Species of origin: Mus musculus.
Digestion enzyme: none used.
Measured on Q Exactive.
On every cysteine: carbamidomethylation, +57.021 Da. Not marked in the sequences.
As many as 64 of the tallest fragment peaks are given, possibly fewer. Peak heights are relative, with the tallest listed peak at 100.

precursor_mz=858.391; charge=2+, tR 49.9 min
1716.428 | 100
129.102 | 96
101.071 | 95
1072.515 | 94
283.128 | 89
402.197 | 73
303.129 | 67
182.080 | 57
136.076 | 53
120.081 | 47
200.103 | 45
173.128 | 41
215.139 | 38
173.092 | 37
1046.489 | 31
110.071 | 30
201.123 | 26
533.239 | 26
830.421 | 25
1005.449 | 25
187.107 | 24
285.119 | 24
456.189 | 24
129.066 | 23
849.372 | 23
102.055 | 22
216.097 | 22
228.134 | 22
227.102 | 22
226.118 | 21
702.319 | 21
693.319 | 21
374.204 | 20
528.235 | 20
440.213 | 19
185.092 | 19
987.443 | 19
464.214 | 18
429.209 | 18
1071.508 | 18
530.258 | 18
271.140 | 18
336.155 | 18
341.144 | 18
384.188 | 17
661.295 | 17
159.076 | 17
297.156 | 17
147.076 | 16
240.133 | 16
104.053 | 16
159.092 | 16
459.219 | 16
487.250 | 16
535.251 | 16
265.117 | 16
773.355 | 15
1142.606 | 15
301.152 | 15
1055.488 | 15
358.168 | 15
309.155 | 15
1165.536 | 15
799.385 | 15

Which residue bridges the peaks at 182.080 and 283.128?
Peak-to-peak difference 101.048; matches threonine (T), residue mass 101.048.

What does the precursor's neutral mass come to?
(m/z − 1.00728) × 2 = 1714.767 Da.

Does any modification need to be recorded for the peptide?
No, none.

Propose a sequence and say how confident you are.
SSQVMQGMGVSAAQATY (prob. 99%)

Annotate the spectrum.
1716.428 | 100 [?]
129.102 | 96 [?]
101.071 | 95 [Q immonium]
1072.515 | 94 [?]
283.128 | 89 [y2+]
402.197 | 73 [b4+]
303.129 | 67 [b3+]
182.080 | 57 [y1+]
136.076 | 53 [Y immonium]
120.081 | 47 [?]
200.103 | 45 [?]
173.128 | 41 [?]
215.139 | 38 [?]
173.092 | 37 [?]
1046.489 | 31 [?]
110.071 | 30 [?]
201.123 | 26 [?]
533.239 | 26 [b5+]
830.421 | 25 [?]
1005.449 | 25 [b10+]
187.107 | 24 [?]
285.119 | 24 [b3-H2O+]
456.189 | 24 [?]
129.066 | 23 [?]
849.372 | 23 [?]
102.055 | 22 [?]
216.097 | 22 [?]
228.134 | 22 [?]
227.102 | 22 [?]
226.118 | 21 [?]
702.319 | 21 [?]
693.319 | 21 [y7-H2O+]
374.204 | 20 [a4+]
528.235 | 20 [?]
440.213 | 19 [?]
185.092 | 19 [?]
987.443 | 19 [b10-H2O+]
464.214 | 18 [y4-H2O+]
429.209 | 18 [?]
1071.508 | 18 [?]
530.258 | 18 [?]
271.140 | 18 [AAQ internal]
336.155 | 18 [y3-H2O+]
341.144 | 18 [?]
384.188 | 17 [b4-H2O+]
661.295 | 17 [b6+]
159.076 | 17 [?]
297.156 | 17 [?]
147.076 | 16 [a2+]
240.133 | 16 [?]
104.053 | 16 [M immonium]
159.092 | 16 [?]
459.219 | 16 [?]
487.250 | 16 [?]
535.251 | 16 [y5-H2O+]
265.117 | 16 [y2-H2O+]
773.355 | 15 [?]
1142.606 | 15 [?]
301.152 | 15 [QAT internal]
1055.488 | 15 [y11+]
358.168 | 15 [?]
309.155 | 15 [?]
1165.536 | 15 [y12-H2O+]
799.385 | 15 [?]

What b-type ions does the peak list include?
b3, b4, b5, b6 and b10.

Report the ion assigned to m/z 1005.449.
m/z 1005.449 is assigned as b10+, that is, the first 10 residues (SSQVMQGMGV), charge 1+.

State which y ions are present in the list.
y1, y2 and y11.

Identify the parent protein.
Heterogeneous nuclear ribonucleoprotein F (Hnrnpf, Q9Z2X1), residues 373 to 389.